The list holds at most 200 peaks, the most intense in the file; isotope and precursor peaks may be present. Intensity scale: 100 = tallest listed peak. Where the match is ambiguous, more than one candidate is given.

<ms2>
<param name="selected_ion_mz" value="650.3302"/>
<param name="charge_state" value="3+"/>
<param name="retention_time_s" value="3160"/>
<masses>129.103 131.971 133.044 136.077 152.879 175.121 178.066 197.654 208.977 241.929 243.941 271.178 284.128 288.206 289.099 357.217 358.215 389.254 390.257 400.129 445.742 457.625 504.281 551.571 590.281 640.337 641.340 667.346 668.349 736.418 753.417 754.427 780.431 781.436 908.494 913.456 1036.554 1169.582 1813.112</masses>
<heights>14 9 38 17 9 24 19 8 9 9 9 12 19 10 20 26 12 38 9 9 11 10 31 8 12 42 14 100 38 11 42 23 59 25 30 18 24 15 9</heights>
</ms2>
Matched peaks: 175.121 (y1) | 288.206 (y2) | 389.254 (y3) | 504.281 (y4) | 667.346 (y5) | 780.431 (y6) | 908.494 (y7) | 1036.554 (y8) | 357.217 (b3) | 640.337 (b6) | 753.417 (b7) | 913.456 (b8) | 1169.582 (b10) | 271.178 (y2-NH3) | 445.742 (y7-H2O^2) | 590.281 (y9-NH3^2) | 284.128 (int. PGE) | 289.099 (int. C[+57.0215]Q) | 133.044 (immonium C(cam)) | 136.077 (immonium Y) | 390.257 (y3 isotope) | 641.340 (b6 isotope) | 668.349 (y5 isotope) | 754.427 (b7 isotope) | 781.436 (y6 isotope)
Proposed peptide: KLDPGEIC[+57.0215]QQLYDTIR
Match confidence: 99%
Mods: carbamidomethylation on C8
Monoisotopic mass: 1947.9724 Da
Error: -1.9 ppm
Share of listed intensity explained: 83%

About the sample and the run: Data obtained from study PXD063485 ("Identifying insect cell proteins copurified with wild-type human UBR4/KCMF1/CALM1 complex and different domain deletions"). Derived from Trichoplusia ni. Experimental condition: strain: High Five cells; material: purified recombinant human UBR4/KCMF1/CALM1 complex with copurified insect proteins; extract: HisTrap affinity and size-exclusion purification. The protease used was trypsin. MS/MS on Orbitrap Exploris 480, fragmentation by HCD.